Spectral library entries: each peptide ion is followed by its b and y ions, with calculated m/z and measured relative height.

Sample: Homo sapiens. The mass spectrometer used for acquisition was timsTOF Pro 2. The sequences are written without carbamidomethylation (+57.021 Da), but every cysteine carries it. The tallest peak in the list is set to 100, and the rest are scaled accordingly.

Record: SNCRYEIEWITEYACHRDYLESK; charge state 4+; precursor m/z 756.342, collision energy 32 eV
```text
341.142|30 <b5(2+)>
363.187|33 <y3>
405.664|54 <b6(2+)>
455.735|49 <y7(2+)>
462.206|58 <b7(2+)>
518.214|19 <b4>
526.727|41 <b8(2+)>
604.280|46 <y9(2+)>
619.767|66 <b9(2+)>
639.798|32 <y10(2+)>
676.309|30 <b10(2+)>
681.277|32 <b5>
721.330|65 <y11(2+)>
726.832|31 <b11(2+)>
785.851|46 <y12(2+)>
791.354|40 <b12(2+)>
810.320|41 <b6>
836.375|100 <y13(2+)>
892.917|45 <y14(2+)>
910.463|22 <y7>
923.404|33 <b7>
985.957|64 <y15(2+)>
1047.522|13 <y8>
1050.478|69 <y16(2+)>
1052.447|82 <b8>
1107.020|48 <y17(2+)>
1207.552|32 <y9>
1238.526|15 <b9>
1351.610|19 <b10>
```

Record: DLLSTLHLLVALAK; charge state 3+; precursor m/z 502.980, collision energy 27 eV
```text
331.234|35 <y3>
503.800|64 <b9(2+)>
553.334|100 <b10(2+)>
583.369|84 <y11(2+)>
614.424|42 <y6>
639.911|39 <y12(2+)>
696.453|53 <y13(2+)>
864.567|54 <y8>
977.651|14 <y9>
1360.820|5 <b13>
```

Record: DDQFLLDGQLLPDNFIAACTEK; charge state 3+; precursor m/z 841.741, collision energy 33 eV
```text
231.061|21 <b2>
359.120|28 <b3>
377.203|25 <y3>
470.234|3 <y8(2+)>
506.188|41 <b4>
537.234|14 <y4>
608.271|15 <y5>
619.272|27 <b5>
633.295|100 <y11(2+)>
679.308|21 <y6>
689.837|52 <y12(2+)>
732.356|18 <b6>
792.392|30 <y7>
838.919|26 <y15(2+)>
847.383|25 <b7>
896.433|22 <y16(2+)>
904.405|14 <b8>
939.460|20 <y8>
952.975|15 <y17(2+)>
1009.517|8 <y18(2+)>
1032.463|17 <b9>
1053.503|6 <y9>
1083.051|14 <y19(2+)>
1145.547|27 <b10>
1168.530|23 <y10>
1258.631|19 <b11>
1265.583|18 <y11>
1378.667|13 <y12>
```

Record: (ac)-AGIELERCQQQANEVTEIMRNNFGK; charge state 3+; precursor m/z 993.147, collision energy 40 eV
```text
413.203|67 <b4>
526.287|60 <b5>
655.330|100 <b6>
678.322|8 <b11(2+)>
713.841|97 <b12(2+)>
735.390|86 <y6>
811.431|41 <b7>
866.430|27 <y7>
1387.653|50 <b23(2+)>
```

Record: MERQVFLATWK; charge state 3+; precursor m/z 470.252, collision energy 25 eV
```text
333.192|35 <y2>
488.258|77 <b8(2+)>
505.277|47 <y4>
545.250|70 <b4>
574.832|55 <y9(2+)>
618.361|100 <y5>
639.354|49 <y10(2+)>
644.318|81 <b5>
791.387|42 <b6>
904.471|15 <b7>
```

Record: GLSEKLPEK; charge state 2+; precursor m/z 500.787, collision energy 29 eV
```text
258.145|15 <b3>
276.155|13 <y2>
373.208|42 <y3>
387.187|11 <b4>
486.292|18 <y4>
515.282|19 <b5>
614.387|13 <y5>
628.366|48 <b6>
725.419|15 <b7>
743.430|12 <y6>
830.462|100 <y7>
854.462|7 <b8>
943.546|11 <y8>
```

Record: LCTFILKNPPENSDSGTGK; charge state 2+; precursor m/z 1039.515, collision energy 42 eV
```text
449.235|100 <y5>
522.238|91 <b4>
564.262|66 <y6>
635.322|93 <b5>
748.406|81 <b6>
876.501|48 <b7>
990.544|73 <b8>
1088.485|45 <y11>
1202.528|84 <y12>
```

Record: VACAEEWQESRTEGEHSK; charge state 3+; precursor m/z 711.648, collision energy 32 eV
```text
331.143|50 <b3>
402.181|46 <b4>
472.233|61 <y8(2+)>
515.749|69 <y9(2+)>
531.223|35 <b5>
557.268|44 <y5>
580.271|74 <y10(2+)>
644.300|98 <y11(2+)>
660.266|46 <b6>
686.310|46 <y6>
737.339|66 <y12(2+)>
801.861|40 <y13(2+)>
866.382|76 <y14(2+)>
901.901|100 <y15(2+)>
981.916|98 <y16(2+)>
1017.435|47 <y17(2+)>
1159.534|39 <y10>
```

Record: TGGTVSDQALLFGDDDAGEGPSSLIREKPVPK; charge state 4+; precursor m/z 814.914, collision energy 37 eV
```text
216.098|40 <b3>
343.234|10 <y3>
483.808|15 <y8(2+)>
503.246|37 <b6>
618.273|13 <b7>
675.909|51 <y12(2+)>
704.420|65 <y13(2+)>
746.332|41 <b8>
768.941|53 <y14(2+)>
797.452|53 <y15(2+)>
817.369|100 <b9>
832.970|44 <y16(2+)>
890.484|42 <y17(2+)>
930.453|47 <b10>
947.997|49 <y18(2+)>
1034.021|64 <y20(2+)>
1043.537|49 <b11>
1107.556|25 <y21(2+)>
1164.098|40 <y22(2+)>
```

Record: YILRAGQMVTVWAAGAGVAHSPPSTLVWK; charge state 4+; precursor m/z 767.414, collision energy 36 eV
```text
333.192|53 <y2>
432.261|23 <y3>
467.252|44 <b8(2+)>
516.787|40 <b9(2+)>
546.340|28 <b4>
567.310|34 <b10(2+)>
576.314|43 <y10(2+)>
611.833|33 <y11(2+)>
616.845|56 <b11(2+)>
674.398|29 <b6>
689.878|24 <y13(2+)>
709.884|49 <b12(2+)>
725.396|4 <y14(2+)>
753.907|33 <y15(2+)>
789.425|51 <y16(2+)>
802.457|54 <b7>
824.944|100 <y17(2+)>
830.477|19 <y7>
844.951|16 <b16(2+)>
873.461|38 <b17(2+)>
917.984|73 <y18(2+)>
927.530|39 <y8>
933.497|44 <b8>
958.514|36 <b19(2+)>
967.518|40 <y19(2+)>
1014.562|41 <y9>
1018.042|16 <y20(2+)>
1032.566|26 <b9>
1133.614|29 <b10>
1151.621|18 <y10>
1222.658|21 <y11>
1232.682|49 <b11>
1577.844|20 <y16>
```